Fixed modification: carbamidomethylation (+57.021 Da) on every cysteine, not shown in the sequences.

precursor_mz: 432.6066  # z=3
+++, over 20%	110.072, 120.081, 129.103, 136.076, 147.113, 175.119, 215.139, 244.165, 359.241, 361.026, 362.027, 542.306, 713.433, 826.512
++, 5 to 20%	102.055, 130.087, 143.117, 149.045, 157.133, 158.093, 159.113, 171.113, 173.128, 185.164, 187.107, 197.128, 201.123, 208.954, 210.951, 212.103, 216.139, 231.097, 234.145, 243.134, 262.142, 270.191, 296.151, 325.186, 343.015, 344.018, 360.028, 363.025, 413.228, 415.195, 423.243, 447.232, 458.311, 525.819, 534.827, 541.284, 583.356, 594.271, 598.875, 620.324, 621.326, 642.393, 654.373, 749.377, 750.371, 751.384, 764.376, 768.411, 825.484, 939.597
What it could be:
#1 VKEILALREPK [99%]
Monoisotopic mass: 1294.7973 Da
Precursor error: +0.5 ppm
Protein's organism: Vibrio cholerae
Measured neutral mass: 1294.798 Da
Annotated peaks: 102.055 immonium E, 129.103 y_1-18, 130.087 y_1-17, 147.113 y_1, 187.107 y_3(2+), 244.165 y_2, 525.819 y_9-18(2+), 534.827 y_9(2+), 598.875 y_10(2+), 642.393 y_5, 713.433 y_6, 826.512 y_7, 939.597 y_8

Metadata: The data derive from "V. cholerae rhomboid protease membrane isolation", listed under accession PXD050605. Species sampled: Vibrio cholerae O1 biovar El Tor str. N16961. Conditions of this sample: strain: N16961; material: membrane fraction; fraction: gel band 10. The proteins had been digested by trypsin. Data acquired on Orbitrap Fusion Lumos.